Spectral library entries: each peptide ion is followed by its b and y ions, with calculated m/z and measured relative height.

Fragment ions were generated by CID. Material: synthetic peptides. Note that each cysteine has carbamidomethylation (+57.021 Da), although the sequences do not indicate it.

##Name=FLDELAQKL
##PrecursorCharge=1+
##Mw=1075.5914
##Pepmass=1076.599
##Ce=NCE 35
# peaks
[945.5040, 1000] <b8>
[817.4091, 585] <b7>
[689.3505, 259] <b6>
[701.4192, 218] <y6>
[459.2926, 175] <y4>
[618.3134, 136] <b5>
[505.2293, 71] <b4>
[572.3766, 54] <y5>
[816.4462, 44] <y7>
[376.1867, 36] <b3>
[388.2554, 16] <y3>
$$$$

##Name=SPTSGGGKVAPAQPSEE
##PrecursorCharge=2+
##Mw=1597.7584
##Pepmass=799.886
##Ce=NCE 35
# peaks
[1138.5851, 1000] <b13>
[842.4366, 708] <b10>
[461.1878, 607] <y4>
[757.3363, 512] <y7>
[726.3599, 148] <b16²⁺>
[828.3734, 112] <y8>
[1010.5266, 92] <b12>
[771.3995, 90] <b9>
[589.2464, 45] <y5>
[1226.6012, 44] <y13>
[672.3311, 43] <b8>
[1169.5797, 35] <y12>
[927.4418, 31] <y9>
[1313.6332, 31] <y14>
[569.7962, 22] <b13²⁺>
[1112.5582, 21] <y11>
[661.8386, 20] <b15²⁺>
[1322.6699, 19] <b15>
[364.1351, 18] <y3>
[939.4894, 17] <b11>
[618.3226, 17] <b14²⁺>
[470.2484, 16] <b11²⁺>
[1055.5367, 15] <y10>
[277.1030, 13] <y2>
[1414.6809, 10] <y15>
[707.8441, 9] <y15²⁺>
[430.1932, 8] <b5>
[660.2835, 6] <y6>
[373.1718, 6] <b4>
[544.2361, 6] <b7>
[487.2147, 5] <b6>
[657.3203, 4] <y14²⁺>
[585.2935, 4] <y12²⁺>
[286.1397, 2] <b3>
[505.7669, 1] <b12²⁺>
[1451.7125, 1] <b16>
[1235.6378, 1] <b14>
[421.7220, 1] <b10²⁺>
[386.2034, 1] <b9²⁺>
[528.2720, 1] <y10²⁺>
$$$$

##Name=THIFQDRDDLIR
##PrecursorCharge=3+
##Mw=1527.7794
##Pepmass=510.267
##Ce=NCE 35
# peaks
[239.1139, 1000] <b2>
[352.1979, 484] <b3>
[394.2247, 425] <y6²⁺>
[401.2871, 302] <y3>
[516.3140, 168] <y4>
[564.7571, 154] <b9²⁺>
[621.2991, 153] <b10²⁺>
[714.3731, 89] <y11²⁺>
[451.7382, 80] <y7²⁺>
[175.1190, 69] <y1>
[742.3519, 62] <b6>
[499.2664, 58] <b4>
[631.3409, 50] <y5>
[677.8411, 49] <b11²⁺>
[288.2030, 41] <y2>
[645.8437, 41] <y10²⁺>
[515.7675, 38] <y8²⁺>
[627.3250, 35] <b5>
[449.7301, 23] <b7²⁺>
[787.4421, 18] <y6>
[316.1741, 13] <y5²⁺>
[201.1472, 8] <y3²⁺>
[1241.5909, 8] <b10>
[1013.4799, 7] <b8>
[314.1661, 4] <b5²⁺>
[902.4690, 2] <y7>
[1030.5276, 1] <y8>
[250.1368, 1] <b4²⁺>
[1128.5068, 1] <b9>
[507.2436, 1] <b8²⁺>
[898.4530, 1] <b7>
$$$$

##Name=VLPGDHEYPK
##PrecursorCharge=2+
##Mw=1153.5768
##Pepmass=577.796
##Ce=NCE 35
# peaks
[471.7194, 1000] <y8²⁺>
[942.4316, 151] <y8>
[213.1598, 20] <b2>
[528.2615, 15] <y9²⁺>
[911.4258, 13] <b8>
[673.3304, 12] <y5>
[407.2289, 12] <y3>
[244.1656, 11] <y2>
[845.3788, 10] <y7>
[536.2715, 9] <y4>
[748.3624, 6] <b7>
[788.3574, 3] <y6>
[619.3198, 3] <b6>
[1008.4785, 3] <b9>
[394.6823, 3] <y6²⁺>
[482.2609, 3] <b5>
[456.2165, 2] <b8²⁺>
[310.1635, 1] <b6²⁺>
[310.2125, 1] <b3>
[423.1931, 1] <y7²⁺>
[337.1689, 1] <y5²⁺>
[367.2340, 1] <b4>
$$$$

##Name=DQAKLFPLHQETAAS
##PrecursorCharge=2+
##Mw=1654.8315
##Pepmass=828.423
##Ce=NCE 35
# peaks
[775.9017, 1000] <b14²⁺>
[770.9095, 853] <y14²⁺>
[953.4687, 503] <y9>
[703.3774, 403] <b6>
[740.3832, 282] <b13²⁺>
[800.4301, 239] <b7>
[1100.5371, 213] <y10>
[704.8646, 212] <b12²⁺>
[1050.5731, 177] <b9>
[743.3318, 134] <y7>
[654.3408, 122] <b11²⁺>
[556.3090, 122] <b5>
[1213.6212, 95] <y11>
[913.5142, 82] <b8>
[706.8802, 74] <y13²⁺>
[1307.6743, 57] <b11>
[606.2729, 53] <y6>
[589.8195, 50] <b10²⁺>
[1178.6317, 49] <b10>
[443.2249, 45] <b4>
[315.1299, 38] <b3>
[671.3617, 35] <y12²⁺>
[244.0928, 31] <b2>
[856.4159, 23] <y8>
[1341.7162, 22] <y12>
[607.3142, 20] <y11²⁺>
[1412.7533, 19] <y13>
[478.2144, 15] <y5>
[477.2380, 13] <y9²⁺>
[457.2607, 13] <b8²⁺>
[372.1696, 6] <y7²⁺>
[349.1718, 6] <y4>
[1408.7219, 4] <b12>
[1479.7590, 4] <b13>
[248.1241, 2] <y3>
$$$$

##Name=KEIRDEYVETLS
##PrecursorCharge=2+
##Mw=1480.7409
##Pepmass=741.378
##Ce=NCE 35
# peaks
[688.8564, 1000] <b11²⁺>
[632.3144, 359] <b10²⁺>
[1033.5312, 123] <b8>
[581.7906, 110] <b9²⁺>
[1162.5739, 87] <b9>
[934.4629, 42] <b7>
[642.3569, 40] <b5>
[517.2693, 33] <b8²⁺>
[771.3995, 30] <b6>
[1353.6532, 20] <y11>
[1263.6216, 19] <b10>
[1224.6107, 15] <y10>
[449.2242, 15] <y4>
[527.3300, 14] <b4>
[711.3560, 8] <y6>
[467.7351, 8] <b7²⁺>
[677.3303, 8] <y11²⁺>
[840.3986, 7] <y7>
[548.2926, 7] <y5>
[320.1816, 6] <y3>
[371.2289, 5] <b3>
[258.1448, 5] <b2>
[1111.5266, 4] <y9>
[219.1339, 4] <y2>
[556.2669, 3] <y9²⁺>
[955.4255, 2] <y8>
[612.8090, 1] <y10²⁺>
[1376.7056, 1] <b11>
[386.2034, 1] <b6²⁺>
$$$$

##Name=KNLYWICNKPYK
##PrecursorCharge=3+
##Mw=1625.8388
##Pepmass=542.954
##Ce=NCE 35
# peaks
[749.8792, 1000] <y11²⁺>
[692.8577, 264] <y10²⁺>
[809.3975, 248] <y6>
[636.3157, 188] <y9²⁺>
[705.3719, 172] <b5>
[407.2289, 94] <y3>
[649.3668, 90] <y5>
[818.4559, 69] <b6>
[554.7841, 67] <y8²⁺>
[405.2024, 55] <y6²⁺>
[519.2925, 52] <b4>
[922.4815, 49] <y7>
[461.7444, 45] <y7²⁺>
[535.3239, 22] <y4>
[1108.5608, 21] <y8>
[243.1452, 15] <b2>
[659.3423, 14] <b10²⁺>
[325.1870, 11] <y5²⁺>
[356.2292, 11] <b3>
[978.4866, 11] <b7>
[310.1761, 10] <y2>
[1092.5295, 10] <b8>
[1271.6241, 9] <y9>
[353.1896, 9] <b5²⁺>
[546.7684, 5] <b8²⁺>
[409.7316, 5] <b6²⁺>
[489.7469, 4] <b7²⁺>
[1220.6245, 2] <b9>
[610.8159, 2] <b9²⁺>
[268.1656, 2] <y4²⁺>
[260.1499, 1] <b4²⁺>
[204.1181, 1] <y3²⁺>
$$$$

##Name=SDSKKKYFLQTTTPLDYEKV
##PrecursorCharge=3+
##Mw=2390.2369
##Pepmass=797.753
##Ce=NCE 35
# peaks
[1073.5388, 1000] <b18²⁺>
[764.9039, 623] <b13²⁺>
[863.4509, 483] <y7>
[927.4858, 447] <b16²⁺>
[663.8563, 310] <b11²⁺>
[613.3324, 306] <b10²⁺>
[1065.5463, 282] <y9>
[1009.0175, 231] <b17²⁺>
[714.3801, 227] <b12²⁺>
[964.4986, 225] <y8>
[1166.5940, 185] <y10>
[766.3981, 159] <y6>
[869.9724, 131] <b15²⁺>
[987.5328, 121] <y16²⁺>
[538.2871, 119] <y4>
[549.3031, 110] <b9²⁺>
[923.4853, 65] <y15²⁺>
[1097.5990, 63] <b9>
[653.3141, 48] <y5>
[1051.5802, 44] <y17²⁺>
[984.5149, 39] <b8>
[674.3832, 36] <b6>
[1294.6525, 26] <y11>
[777.9061, 25] <y13²⁺>
[246.1812, 23] <y2>
[492.7611, 21] <b8²⁺>
[1225.6576, 21] <b10>
[837.4465, 21] <b7>
[546.2882, 17] <b5>
[432.2291, 17] <y7²⁺>
[647.8299, 17] <y11²⁺>
[375.2238, 16] <y3>
[1095.0963, 14] <y18²⁺>
[704.3719, 10] <y12²⁺>
[482.7529, 10] <y8²⁺>
[1326.7052, 9] <b11>
[813.4303, 9] <b14²⁺>
[583.8006, 7] <y10²⁺>
[1407.7366, 7] <y12>
[1528.8005, 7] <b13>
[418.1932, 5] <b4>
[290.0983, 4] <b3>
[1427.7529, 4] <b12>
[533.2768, 4] <y9²⁺>
[327.1607, 3] <y5²⁺>
[1554.8051, 2] <y13>
[419.2269, 2] <b7²⁺>
[1152.6097, 2] <y19²⁺>
[269.6472, 2] <y4²⁺>
[383.7027, 1] <y6²⁺>
$$$$

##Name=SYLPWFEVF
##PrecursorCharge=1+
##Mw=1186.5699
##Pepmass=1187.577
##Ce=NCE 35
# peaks
[1022.4982, 1000] <b8>
[824.3978, 570] <y6>
[923.4298, 211] <b7>
[937.4818, 155] <y7>
[794.3872, 124] <b6>
[727.3450, 116] <y5>
[647.3188, 48] <b5>
[461.2395, 18] <b4>
[1100.5452, 10] <y8>
[541.2657, 9] <y4>
[394.1973, 4] <y3>
$$$$

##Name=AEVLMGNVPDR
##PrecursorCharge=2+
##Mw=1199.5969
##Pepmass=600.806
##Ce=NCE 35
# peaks
[387.1987, 1000] <y3>
[657.3315, 679] <y6>
[814.4128, 542] <b8>
[788.3719, 435] <y7>
[544.2800, 403] <b5>
[500.7658, 236] <y9²⁺>
[901.4560, 234] <y8>
[300.1554, 183] <b3>
[413.2395, 161] <b4>
[486.2671, 140] <y4>
[201.0870, 84] <b2>
[1000.5244, 63] <y9>
[715.3444, 49] <b7>
[451.2317, 35] <y8²⁺>
[1026.4924, 27] <b10>
[175.1190, 20] <y1>
[329.1694, 16] <y6²⁺>
[290.1459, 15] <y2>
[394.6896, 13] <y7²⁺>
[911.4655, 13] <b9>
[565.2872, 11] <y10²⁺>
$$$$